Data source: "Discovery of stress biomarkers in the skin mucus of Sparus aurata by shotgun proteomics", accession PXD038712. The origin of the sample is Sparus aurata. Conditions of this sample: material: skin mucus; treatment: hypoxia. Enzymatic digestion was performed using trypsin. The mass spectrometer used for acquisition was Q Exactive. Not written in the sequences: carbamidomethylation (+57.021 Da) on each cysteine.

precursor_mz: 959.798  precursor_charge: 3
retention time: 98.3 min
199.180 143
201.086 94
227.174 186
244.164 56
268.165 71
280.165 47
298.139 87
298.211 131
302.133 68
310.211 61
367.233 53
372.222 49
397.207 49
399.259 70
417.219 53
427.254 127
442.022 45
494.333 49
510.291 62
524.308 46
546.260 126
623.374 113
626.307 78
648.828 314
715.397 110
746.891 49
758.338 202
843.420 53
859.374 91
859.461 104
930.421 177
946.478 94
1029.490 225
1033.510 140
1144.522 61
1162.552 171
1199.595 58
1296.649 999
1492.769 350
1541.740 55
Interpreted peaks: {"y2 +PK": 244.16, "y7": 715.40, "y10 +SGS": 946.48, "y11 +S": 1033.51, "y12 +E": 1162.55, "b3 +TAE": 302.13, "b4-H2O": 397.21}
Proposed sequence: TAELSSSPSLSPSLGDSVESSGSPSLSSPK
Match probability: 60%
Also possible: none
Measured neutral mass: 2876.372 Da
Another precursor seems to contribute: LIAEPVPGIVATPDEGNAR/2 at m/z 960.02, with b2 227.17, b3 298.21, y4 417.22, b4 427.25, b5 524.31, y5 546.26, b6 623.37, y7 758.34, y9 930.42, y10 1029.49, y12 1199.60, y13 1296.65, y15 1492.77